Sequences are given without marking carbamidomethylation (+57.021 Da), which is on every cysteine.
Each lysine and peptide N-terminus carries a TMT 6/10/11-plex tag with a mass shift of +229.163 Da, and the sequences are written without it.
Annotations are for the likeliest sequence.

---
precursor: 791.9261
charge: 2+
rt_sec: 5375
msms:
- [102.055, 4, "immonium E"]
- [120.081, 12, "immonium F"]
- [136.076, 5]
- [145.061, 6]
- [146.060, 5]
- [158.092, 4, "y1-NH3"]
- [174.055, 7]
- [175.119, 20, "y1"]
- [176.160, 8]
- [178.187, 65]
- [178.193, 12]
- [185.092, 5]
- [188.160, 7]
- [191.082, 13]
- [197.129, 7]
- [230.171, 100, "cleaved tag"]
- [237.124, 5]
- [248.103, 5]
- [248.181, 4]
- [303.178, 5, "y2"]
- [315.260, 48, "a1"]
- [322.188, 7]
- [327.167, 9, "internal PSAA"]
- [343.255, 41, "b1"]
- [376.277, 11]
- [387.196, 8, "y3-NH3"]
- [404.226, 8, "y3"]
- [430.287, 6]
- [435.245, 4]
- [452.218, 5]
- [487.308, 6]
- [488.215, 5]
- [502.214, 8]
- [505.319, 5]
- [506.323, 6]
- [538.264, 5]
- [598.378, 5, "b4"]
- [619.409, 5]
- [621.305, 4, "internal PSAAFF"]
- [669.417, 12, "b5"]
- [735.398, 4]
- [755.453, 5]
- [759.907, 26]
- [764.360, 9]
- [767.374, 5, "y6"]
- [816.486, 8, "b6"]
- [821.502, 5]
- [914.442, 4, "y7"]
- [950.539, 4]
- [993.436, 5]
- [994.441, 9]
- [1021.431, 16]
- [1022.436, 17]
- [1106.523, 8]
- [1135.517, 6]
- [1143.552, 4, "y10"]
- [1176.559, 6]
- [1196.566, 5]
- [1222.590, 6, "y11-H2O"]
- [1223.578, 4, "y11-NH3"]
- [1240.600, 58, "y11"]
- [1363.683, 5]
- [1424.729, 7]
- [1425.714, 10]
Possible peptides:
  LPSAAFFSETQR: 99%
Modified residues: only the fixed ones; Molecular formula: C69[13C]4H112N17[15N]O21; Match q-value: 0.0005; Source protein: eIF-2-alpha kinase GCN2 (EIF2AK4, Q9P2K8); Taxon: Homo sapiens; Residues the ladder does not order: S3-A4, F7-E9

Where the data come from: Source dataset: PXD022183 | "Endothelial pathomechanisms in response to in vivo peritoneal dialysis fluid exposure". Sample organism: Homo sapiens. Digest: trypsin. Acquired on Q Exactive with HCD.